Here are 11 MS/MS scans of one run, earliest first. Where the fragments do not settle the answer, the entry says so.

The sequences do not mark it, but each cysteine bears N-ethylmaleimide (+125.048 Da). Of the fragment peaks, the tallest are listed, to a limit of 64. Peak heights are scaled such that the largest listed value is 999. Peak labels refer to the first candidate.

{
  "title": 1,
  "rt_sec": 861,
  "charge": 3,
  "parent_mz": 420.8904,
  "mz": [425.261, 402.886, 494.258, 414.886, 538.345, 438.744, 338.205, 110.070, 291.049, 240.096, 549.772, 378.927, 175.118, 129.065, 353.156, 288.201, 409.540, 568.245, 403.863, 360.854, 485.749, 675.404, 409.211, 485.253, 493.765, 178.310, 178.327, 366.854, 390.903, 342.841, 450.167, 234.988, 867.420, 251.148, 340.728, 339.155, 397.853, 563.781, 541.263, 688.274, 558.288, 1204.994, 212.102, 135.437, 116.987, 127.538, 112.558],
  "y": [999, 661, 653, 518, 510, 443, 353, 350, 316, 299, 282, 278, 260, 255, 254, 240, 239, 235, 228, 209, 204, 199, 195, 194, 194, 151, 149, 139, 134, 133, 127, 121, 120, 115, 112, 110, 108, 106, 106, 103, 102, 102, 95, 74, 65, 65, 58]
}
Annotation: {"110.07": "imm(H)", "175.12": "y1", "240.10": "b2-NH3", "251.15": "int. HI", "288.20": "y2", "338.21": "y5++", "353.16": "b6-H2O++", "414.89": "prec-H2O+++", "425.26": "y3", "438.74": "y7++", "493.77": "y8-H2O++", "494.26": "y8-NH3++", "538.35": "y4", "558.29": "y9-NH3++", "568.25": "b5-H2O", "675.40": "y5"}
Best match: QQQSNHIHIR - confident
Calculated mass: 1259.6483 Da
Error: +0.8 ppm

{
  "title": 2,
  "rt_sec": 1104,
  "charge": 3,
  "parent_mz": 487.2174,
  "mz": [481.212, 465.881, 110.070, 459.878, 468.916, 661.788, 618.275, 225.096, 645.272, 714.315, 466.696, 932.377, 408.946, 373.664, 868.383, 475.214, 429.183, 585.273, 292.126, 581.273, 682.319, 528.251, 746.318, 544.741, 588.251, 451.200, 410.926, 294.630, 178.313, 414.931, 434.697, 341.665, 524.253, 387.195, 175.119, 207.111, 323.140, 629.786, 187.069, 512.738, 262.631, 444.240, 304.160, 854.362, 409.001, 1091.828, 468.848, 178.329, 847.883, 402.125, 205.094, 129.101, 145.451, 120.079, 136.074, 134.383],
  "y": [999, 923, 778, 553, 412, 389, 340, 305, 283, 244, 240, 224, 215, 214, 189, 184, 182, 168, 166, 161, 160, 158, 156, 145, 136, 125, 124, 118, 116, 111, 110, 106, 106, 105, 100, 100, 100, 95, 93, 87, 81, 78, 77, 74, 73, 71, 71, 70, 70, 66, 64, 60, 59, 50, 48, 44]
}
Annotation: {"110.07": "imm(H)", "120.08": "imm(F)", "175.12": "y1", "187.07": "int. GE", "205.09": "int. FG", "225.10": "b2", "262.63": "y4-CH4SO++", "292.13": "int. SFG", "294.63": "y4++", "304.16": "y2", "323.14": "y5++", "341.67": "y6-CH4SO++", "373.66": "y6++", "387.20": "y3-CH4SO", "429.18": "b4", "434.70": "y8-CH4SO++", "451.20": "y3", "465.88": "prec-CH4SO+++", "466.70": "y8++", "481.21": "prec-H2O+++", "512.74": "y10-CH4SO++", "524.25": "y4-CH4SO", "528.25": "b5", "544.74": "y10++", "581.27": "y5-CH4SO", "585.27": "b6", "588.25": "y4", "618.28": "y11++", "629.79": "y12-CH4SO++", "645.27": "y5", "661.79": "y12++", "682.32": "y6-CH4SO", "714.32": "b7", "746.32": "y6", "854.36": "b9-H2O", "868.38": "y8-CH4SO", "932.38": "y8"}
Best match: HSFGVGETGHM(ox)ER - confident
Calculated mass: 1458.6310 Da
Error: -0.4 ppm

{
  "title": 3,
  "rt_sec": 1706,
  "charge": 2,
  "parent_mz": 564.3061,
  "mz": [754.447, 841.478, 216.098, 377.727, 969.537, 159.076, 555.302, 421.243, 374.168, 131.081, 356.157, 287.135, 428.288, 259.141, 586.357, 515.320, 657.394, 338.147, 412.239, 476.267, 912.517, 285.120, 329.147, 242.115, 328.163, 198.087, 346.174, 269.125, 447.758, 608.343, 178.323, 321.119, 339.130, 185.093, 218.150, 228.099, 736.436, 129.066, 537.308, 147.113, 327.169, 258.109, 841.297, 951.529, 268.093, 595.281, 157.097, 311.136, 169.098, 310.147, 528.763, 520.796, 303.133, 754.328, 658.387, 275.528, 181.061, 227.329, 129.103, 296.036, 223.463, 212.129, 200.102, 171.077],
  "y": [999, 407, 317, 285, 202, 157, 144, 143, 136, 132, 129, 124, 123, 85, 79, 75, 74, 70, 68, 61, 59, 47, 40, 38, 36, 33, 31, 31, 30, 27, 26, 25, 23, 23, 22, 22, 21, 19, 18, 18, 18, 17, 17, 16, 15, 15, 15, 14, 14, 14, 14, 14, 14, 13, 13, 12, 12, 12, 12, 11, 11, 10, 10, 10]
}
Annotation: {"129.07": "int. AG", "129.10": "y1-H2O", "131.08": "a2", "147.11": "y1", "157.10": "int. SP-CO", "159.08": "b2", "169.10": "int. PA", "185.09": "int. SP", "198.09": "b3-H2O", "200.10": "int. AGA", "216.10": "b3", "218.15": "y2", "259.14": "a4", "269.13": "b4-H2O", "287.14": "b4", "327.17": "int. ASPA", "346.17": "a5", "356.16": "b5-H2O", "374.17": "b5", "377.73": "y8++", "412.24": "y9-H2O++", "421.24": "y9++", "428.29": "y4", "447.76": "y10-H2O++", "476.27": "y11-H2O++", "515.32": "y5", "520.80": "y12++", "537.31": "int. PAASPL", "555.30": "prec-H2O++", "586.36": "y6", "595.28": "b8-H2O", "657.39": "y7", "736.44": "y8-H2O", "754.45": "y8", "841.48": "y9", "912.52": "y10", "951.53": "y11-H2O", "969.54": "y11"}
Best match: SAGASPAASPLAK - confident
Calculated mass: 1126.5982 Da
Error: -0.5 ppm

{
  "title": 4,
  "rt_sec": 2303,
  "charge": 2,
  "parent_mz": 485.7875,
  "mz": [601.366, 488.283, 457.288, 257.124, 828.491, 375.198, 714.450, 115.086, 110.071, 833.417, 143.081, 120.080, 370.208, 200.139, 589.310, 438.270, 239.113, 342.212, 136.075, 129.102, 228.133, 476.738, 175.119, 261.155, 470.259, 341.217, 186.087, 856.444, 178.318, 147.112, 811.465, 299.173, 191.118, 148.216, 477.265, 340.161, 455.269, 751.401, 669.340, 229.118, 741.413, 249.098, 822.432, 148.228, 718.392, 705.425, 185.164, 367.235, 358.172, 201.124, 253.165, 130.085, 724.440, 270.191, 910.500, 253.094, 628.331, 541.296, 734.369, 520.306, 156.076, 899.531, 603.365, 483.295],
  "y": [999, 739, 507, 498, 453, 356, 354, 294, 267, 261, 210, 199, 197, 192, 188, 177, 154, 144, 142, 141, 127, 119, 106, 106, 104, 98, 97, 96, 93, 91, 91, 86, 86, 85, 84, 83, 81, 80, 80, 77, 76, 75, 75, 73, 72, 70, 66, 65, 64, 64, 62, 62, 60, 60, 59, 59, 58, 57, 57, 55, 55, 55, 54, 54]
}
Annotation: {"115.09": "a2", "129.10": "y1-H2O", "130.09": "y1-NH3", "143.08": "b2", "147.11": "y1", "186.09": "int. AN", "200.14": "int. NL-CO", "228.13": "int. NL", "239.11": "b3-H2O", "257.12": "b3", "261.16": "y2", "299.17": "int. ANL", "341.22": "int. NLL", "342.21": "a4", "358.17": "y3-NH3", "370.21": "b4", "375.20": "y3", "483.30": "b5", "488.28": "y4", "601.37": "y5", "714.45": "y6", "811.47": "y7-NH3", "828.49": "y7", "899.53": "y8"}
Best match: AANLLINNK - confident
Calculated mass: 969.5607 Da
Error: -0.3 ppm

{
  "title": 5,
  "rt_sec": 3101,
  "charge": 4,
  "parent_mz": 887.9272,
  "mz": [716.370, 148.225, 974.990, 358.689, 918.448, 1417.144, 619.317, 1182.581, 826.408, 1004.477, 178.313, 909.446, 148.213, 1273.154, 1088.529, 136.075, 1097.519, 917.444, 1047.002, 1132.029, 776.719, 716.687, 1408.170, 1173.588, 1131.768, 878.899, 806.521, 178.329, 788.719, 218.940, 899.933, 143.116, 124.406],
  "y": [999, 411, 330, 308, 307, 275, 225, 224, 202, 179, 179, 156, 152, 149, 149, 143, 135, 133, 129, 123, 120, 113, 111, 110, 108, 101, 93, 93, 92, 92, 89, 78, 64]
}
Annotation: {"136.08": "imm(Y)", "358.69": "y6++", "619.32": "y5", "716.37": "y6", "826.41": "b18++", "909.45": "b20-H2O++", "917.44": "y8", "918.45": "b20++", "974.99": "b21++", "1004.48": "y9", "1088.53": "b24-H2O++", "1182.58": "b26-H2O++", "1408.17": "b30-H2O++"}
Best match: IPEVGGPSPSPSSHPGPAPSISGTSTYSSNPPPSYR - tentative

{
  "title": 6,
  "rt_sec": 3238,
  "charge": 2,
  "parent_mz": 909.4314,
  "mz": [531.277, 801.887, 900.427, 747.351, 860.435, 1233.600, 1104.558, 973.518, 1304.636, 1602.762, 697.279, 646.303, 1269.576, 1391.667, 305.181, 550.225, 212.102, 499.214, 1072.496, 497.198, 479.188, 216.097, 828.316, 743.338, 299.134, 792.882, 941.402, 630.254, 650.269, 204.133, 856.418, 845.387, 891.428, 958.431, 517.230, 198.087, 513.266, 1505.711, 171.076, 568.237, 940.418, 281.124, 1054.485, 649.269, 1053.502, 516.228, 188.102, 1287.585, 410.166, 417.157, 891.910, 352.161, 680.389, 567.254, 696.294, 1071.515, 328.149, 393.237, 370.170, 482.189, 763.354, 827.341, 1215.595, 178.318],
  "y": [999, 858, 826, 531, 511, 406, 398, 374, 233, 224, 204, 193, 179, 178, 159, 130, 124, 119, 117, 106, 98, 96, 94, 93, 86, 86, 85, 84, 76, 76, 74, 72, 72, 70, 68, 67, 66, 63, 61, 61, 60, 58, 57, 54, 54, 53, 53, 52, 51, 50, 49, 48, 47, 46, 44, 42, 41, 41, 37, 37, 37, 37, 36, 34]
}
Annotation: {"188.10": "a2", "198.09": "b2-H2O", "204.13": "y2", "212.10": "int. PN", "216.10": "b2", "281.12": "int. SPN-H2O", "299.13": "int. SPN", "305.18": "y3", "328.15": "int. PET", "370.17": "int. PNSA", "410.17": "b4-NH3", "497.20": "b5-NH3", "499.21": "int. PNSAE", "513.27": "y5-H2O", "531.28": "y5", "567.25": "b6-H2O", "568.24": "b6-NH3", "630.25": "int. PNSAEM", "646.30": "y6", "696.29": "b7-H2O", "697.28": "b7-NH3", "747.35": "y7", "792.88": "y15-H2O++", "801.89": "y15++", "827.34": "b8-H2O", "828.32": "b8-NH3", "860.44": "y8", "900.43": "prec-H2O++", "940.42": "b9-H2O", "941.40": "b9-NH3", "958.43": "b9", "973.52": "y9", "1053.50": "b10-H2O", "1054.49": "b10-NH3", "1071.52": "b10", "1104.56": "y10", "1215.60": "y11-H2O", "1233.60": "y11", "1269.58": "b12-H2O", "1287.59": "b12", "1304.64": "y12", "1391.67": "y13", "1505.71": "y14", "1602.76": "y15"}
Best match: QSPNSAEMLITDPETGK - confident
Calculated mass: 1816.8513 Da
Error: -1.7 ppm

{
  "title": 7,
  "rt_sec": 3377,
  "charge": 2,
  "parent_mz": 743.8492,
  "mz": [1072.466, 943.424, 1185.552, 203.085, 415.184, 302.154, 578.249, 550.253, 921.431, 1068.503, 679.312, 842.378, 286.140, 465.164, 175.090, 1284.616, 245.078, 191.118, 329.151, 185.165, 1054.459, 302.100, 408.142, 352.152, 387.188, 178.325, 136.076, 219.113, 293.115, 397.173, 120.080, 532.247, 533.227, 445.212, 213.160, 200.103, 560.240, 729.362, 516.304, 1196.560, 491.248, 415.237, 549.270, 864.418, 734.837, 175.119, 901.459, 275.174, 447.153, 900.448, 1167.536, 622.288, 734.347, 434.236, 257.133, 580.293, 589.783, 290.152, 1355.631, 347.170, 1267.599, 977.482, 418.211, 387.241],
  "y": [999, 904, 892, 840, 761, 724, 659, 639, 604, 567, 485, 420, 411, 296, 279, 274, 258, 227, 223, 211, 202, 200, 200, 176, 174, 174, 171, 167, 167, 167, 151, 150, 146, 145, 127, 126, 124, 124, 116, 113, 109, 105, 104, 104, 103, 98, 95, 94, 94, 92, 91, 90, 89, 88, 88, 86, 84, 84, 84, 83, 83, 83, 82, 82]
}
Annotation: {"136.08": "imm(Y)", "175.09": "a2", "185.17": "int. VL-CO", "203.09": "b2", "213.16": "int. VL", "275.17": "y3", "302.15": "b3", "415.24": "b4", "491.25": "y5", "622.29": "y6", "679.31": "y7", "734.84": "prec-H2O++", "842.38": "y8", "943.42": "y9", "1054.46": "y10-H2O", "1072.47": "y10", "1167.54": "y11-H2O", "1185.55": "y11", "1267.60": "y12-NH3", "1284.62": "y12"}
Best match: MAVLETYGMTDGAK - confident
Calculated mass: 1485.6844 Da
Error: -0.3 ppm

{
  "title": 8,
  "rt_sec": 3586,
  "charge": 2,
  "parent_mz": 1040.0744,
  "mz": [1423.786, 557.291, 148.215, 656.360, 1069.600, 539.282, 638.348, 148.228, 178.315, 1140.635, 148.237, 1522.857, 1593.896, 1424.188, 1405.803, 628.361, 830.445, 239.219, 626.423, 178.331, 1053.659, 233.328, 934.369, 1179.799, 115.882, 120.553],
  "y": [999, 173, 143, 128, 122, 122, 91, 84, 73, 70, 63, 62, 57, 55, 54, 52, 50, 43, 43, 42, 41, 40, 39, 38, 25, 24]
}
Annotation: {"539.28": "b6-H2O", "557.29": "b6", "638.35": "b7-H2O", "656.36": "b7", "1069.60": "y10", "1140.64": "y11", "1423.79": "y14", "1522.86": "y15", "1593.90": "y16"}
Best match: GETVVAVPSVAPSPSVEGLRK - fairly confident
Calculated mass: 2078.1372 Da
Error: -1.4 ppm

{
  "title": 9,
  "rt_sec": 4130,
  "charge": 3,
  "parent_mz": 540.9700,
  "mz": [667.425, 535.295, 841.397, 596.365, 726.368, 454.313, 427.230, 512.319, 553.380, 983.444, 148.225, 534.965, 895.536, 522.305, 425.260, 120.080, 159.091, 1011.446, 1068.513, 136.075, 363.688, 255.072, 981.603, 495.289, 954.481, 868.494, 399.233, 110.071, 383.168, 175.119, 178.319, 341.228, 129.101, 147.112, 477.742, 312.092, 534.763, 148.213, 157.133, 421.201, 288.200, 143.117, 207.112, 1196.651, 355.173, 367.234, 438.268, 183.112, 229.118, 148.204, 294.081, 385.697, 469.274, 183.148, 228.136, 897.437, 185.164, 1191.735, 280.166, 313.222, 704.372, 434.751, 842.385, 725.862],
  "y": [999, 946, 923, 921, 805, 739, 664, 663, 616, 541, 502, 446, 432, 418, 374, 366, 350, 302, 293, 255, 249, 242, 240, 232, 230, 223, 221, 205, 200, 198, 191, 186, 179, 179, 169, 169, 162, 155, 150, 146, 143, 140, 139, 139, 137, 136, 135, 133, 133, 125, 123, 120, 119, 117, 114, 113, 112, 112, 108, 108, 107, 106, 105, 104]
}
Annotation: {"110.07": "imm(H)", "159.09": "imm(W)", "175.12": "y1", "228.14": "int. NL", "229.12": "int. LD", "288.20": "y2", "341.23": "b3", "355.17": "y5-NH3++", "363.69": "y5++", "421.20": "y6++", "425.26": "y3", "454.31": "b4", "477.74": "y7++", "534.76": "y8++", "534.97": "prec-H2O+++", "535.30": "prec-NH3+++", "553.38": "b5", "667.43": "b6", "726.37": "y5", "841.40": "y6", "895.54": "b8", "954.48": "y7", "1068.51": "y8", "1196.65": "b10"}
Best match: RIALVNLDWDHLR - confident
Calculated mass: 1619.8896 Da
Error: -0.9 ppm

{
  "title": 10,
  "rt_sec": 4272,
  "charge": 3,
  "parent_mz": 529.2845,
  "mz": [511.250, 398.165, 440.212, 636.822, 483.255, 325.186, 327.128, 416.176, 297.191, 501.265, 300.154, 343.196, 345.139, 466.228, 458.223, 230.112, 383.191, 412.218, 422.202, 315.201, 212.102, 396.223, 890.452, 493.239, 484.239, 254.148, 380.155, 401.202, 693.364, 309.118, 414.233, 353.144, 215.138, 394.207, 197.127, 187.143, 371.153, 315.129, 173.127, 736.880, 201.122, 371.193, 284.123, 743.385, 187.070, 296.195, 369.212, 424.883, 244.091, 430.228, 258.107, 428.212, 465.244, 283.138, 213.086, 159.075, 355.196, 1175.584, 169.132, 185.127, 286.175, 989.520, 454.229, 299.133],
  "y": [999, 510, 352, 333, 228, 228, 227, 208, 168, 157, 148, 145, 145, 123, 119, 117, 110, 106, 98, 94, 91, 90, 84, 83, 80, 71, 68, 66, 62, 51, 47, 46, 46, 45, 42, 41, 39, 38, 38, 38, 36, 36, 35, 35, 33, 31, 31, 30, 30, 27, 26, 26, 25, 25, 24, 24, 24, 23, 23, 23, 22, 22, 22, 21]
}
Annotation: {"173.13": "a2", "201.12": "b2", "296.20": "b3-H2O", "424.88": "y11+++", "636.82": "y11++", "693.36": "y12++", "736.88": "y13++", "743.39": "y6", "890.45": "y7", "989.52": "y8", "1175.58": "y10"}
Best match: LSLPDAVFSHQMIK - fairly confident
Calculated mass: 1584.8334 Da
Error: -1.1 ppm

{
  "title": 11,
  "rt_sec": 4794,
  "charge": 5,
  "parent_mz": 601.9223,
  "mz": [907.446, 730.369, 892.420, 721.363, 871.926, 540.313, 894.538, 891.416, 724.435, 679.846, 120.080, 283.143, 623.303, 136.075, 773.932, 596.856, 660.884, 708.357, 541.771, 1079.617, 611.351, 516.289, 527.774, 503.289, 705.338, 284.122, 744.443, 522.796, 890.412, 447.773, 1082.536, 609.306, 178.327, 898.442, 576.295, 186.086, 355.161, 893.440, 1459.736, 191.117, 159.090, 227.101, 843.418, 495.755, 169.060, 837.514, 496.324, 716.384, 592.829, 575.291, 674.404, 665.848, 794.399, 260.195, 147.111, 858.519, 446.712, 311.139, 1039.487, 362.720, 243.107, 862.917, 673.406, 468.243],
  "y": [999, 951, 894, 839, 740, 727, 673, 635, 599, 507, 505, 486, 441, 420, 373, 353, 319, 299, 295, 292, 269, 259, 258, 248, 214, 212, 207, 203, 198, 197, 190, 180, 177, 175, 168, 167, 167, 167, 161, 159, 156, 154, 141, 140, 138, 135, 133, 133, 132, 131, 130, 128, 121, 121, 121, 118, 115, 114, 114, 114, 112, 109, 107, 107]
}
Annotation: {"120.08": "imm(F)", "136.08": "imm(Y)", "147.11": "y1", "186.09": "int. GQ", "191.12": "a2", "227.10": "int. PE", "243.11": "int. GQG", "260.20": "y2", "284.12": "int. PEG", "355.16": "int. PEGA", "362.72": "y6++", "447.77": "y8++", "468.24": "int. PEGAI", "496.32": "y4", "503.29": "y9-NH3++", "516.29": "y15+++", "540.31": "y10++", "541.77": "b9++", "596.86": "y11++", "611.35": "y5", "623.30": "b10++", "660.88": "y13++", "679.85": "b11++", "721.36": "b12-H2O++", "724.44": "y6", "730.37": "b12++", "773.93": "y15++", "837.51": "y7", "843.42": "b14++", "862.92": "b15-H2O++", "871.93": "b15++", "894.54": "y8", "898.44": "b16-H2O++", "907.45": "b16++", "1079.62": "y10", "1082.54": "b9", "1459.74": "b12"}
Best match: FAQVLDRDHYLTPEGAIGQGIIDHVLK - confident
Calculated mass: 3004.5771 Da
Error: -0.6 ppm

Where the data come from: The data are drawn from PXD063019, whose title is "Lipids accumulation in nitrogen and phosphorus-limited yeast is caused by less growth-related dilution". The study covers Yarrowia lipolytica and Rhodotorula toruloides. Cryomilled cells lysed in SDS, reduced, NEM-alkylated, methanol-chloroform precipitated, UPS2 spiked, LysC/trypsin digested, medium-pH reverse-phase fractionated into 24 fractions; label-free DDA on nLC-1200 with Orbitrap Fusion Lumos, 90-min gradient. The sample: strain: IFO0880; material: cells; method: label-free data-dependent acquisition, Orbitrap Fusion Lumos. Proteolysis: trypsin. Fragmented by HCD.